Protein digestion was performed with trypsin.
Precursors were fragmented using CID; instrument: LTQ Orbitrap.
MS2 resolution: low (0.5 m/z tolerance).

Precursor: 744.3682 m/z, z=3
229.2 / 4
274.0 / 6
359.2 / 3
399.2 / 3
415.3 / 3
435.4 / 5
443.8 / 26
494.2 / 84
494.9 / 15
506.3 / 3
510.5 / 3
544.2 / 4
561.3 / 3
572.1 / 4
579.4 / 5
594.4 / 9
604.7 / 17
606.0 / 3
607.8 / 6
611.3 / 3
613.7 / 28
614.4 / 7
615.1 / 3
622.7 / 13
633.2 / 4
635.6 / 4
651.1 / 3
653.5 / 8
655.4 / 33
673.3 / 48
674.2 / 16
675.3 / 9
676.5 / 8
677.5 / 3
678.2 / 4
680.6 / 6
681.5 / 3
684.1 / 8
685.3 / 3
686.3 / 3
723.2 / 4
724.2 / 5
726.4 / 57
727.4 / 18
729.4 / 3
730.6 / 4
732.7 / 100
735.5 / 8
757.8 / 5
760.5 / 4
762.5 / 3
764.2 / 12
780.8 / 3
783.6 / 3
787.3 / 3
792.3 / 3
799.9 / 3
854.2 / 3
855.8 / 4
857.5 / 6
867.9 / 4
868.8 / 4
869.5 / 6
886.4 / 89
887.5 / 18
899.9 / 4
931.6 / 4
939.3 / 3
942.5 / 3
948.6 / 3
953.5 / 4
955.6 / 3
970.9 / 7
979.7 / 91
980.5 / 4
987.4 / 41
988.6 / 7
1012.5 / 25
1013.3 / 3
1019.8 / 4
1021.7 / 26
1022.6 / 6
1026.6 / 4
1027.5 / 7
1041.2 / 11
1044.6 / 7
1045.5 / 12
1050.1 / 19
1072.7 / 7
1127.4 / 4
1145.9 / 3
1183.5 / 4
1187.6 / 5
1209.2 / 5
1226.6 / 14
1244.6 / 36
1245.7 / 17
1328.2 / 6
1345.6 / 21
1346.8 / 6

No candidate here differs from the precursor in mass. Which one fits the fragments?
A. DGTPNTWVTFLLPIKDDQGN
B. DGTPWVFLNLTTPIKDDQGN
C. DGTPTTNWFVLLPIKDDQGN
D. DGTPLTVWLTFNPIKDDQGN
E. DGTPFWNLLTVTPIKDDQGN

Pick E, DGTPFWNLLTVTPIKDDQGN.

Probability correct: 0.99
Marked peaks: 274.0 = b3, 443.8 = y8^2, 494.2 = y9^2, 594.4 = y11^2, 613.7 = b11-H2O^2, 622.7 = b11^2, 673.3 = b12^2, 764.2 = y14^2, 857.5 = y15^2, 886.4 = y8, 887.5 = y8 M+1, 979.7 = y17^2, 987.4 = y9, 988.6 = y9 M+1, 1012.5 = b18-H2O^2, 1021.7 = b18^2, 1041.2 = b19-H2O^2, 1044.6 = b9, 1050.1 = b19^2, 1187.6 = y11, 1226.6 = b11-H2O, 1244.6 = b11, 1245.7 = b11 M+1, 1345.6 = b12